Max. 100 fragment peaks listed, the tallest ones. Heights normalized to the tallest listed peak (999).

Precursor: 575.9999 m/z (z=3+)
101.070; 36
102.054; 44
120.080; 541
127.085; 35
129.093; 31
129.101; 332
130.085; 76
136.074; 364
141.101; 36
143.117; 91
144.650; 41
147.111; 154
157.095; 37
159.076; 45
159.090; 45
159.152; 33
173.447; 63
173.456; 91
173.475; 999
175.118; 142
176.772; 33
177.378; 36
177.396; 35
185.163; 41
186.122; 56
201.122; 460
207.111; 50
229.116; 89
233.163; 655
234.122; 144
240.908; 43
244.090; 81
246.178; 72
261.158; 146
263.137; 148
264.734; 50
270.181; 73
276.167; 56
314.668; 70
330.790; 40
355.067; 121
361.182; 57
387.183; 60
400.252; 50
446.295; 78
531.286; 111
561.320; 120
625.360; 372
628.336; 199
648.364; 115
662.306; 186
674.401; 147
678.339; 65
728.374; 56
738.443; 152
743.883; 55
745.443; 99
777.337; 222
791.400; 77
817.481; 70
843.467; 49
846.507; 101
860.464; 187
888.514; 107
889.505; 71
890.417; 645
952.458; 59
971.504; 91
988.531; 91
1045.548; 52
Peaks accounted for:
* 101.070 = immonium Q
* 129.101 = y_1-H2O
* 130.085 = y_1-NH3
* 141.101 = b_3-H2O++
* 147.111 = y_1
* 246.178 = y_2
* 400.252 = b_4
* 446.295 = y_4
* 561.320 = y_5
* 625.360 = b_7
* 674.401 = y_6
* 738.443 = b_8
* 745.443 = y_7
* 860.464 = y_8
* 971.504 = y_9-NH3
* 988.531 = y_9
Sequence: KAVTPAGLQDAIDSLVK
Confidence: 90%
Modified residues: none
Calculated mass: 1724.9672 Da
Order not fixed by the main ion series: K1-T4, P5-G7, S14-L15

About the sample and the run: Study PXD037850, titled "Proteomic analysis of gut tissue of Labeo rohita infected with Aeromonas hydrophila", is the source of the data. Sampled organism(s): Labeo rohita. Sample details: material: intestine tissue; treatment: vehicle (PBS injection); time: 48 hours post infection. Cleavage enzyme: trypsin. Note that the data were acquired on Orbitrap Fusion with HCD fragmentation.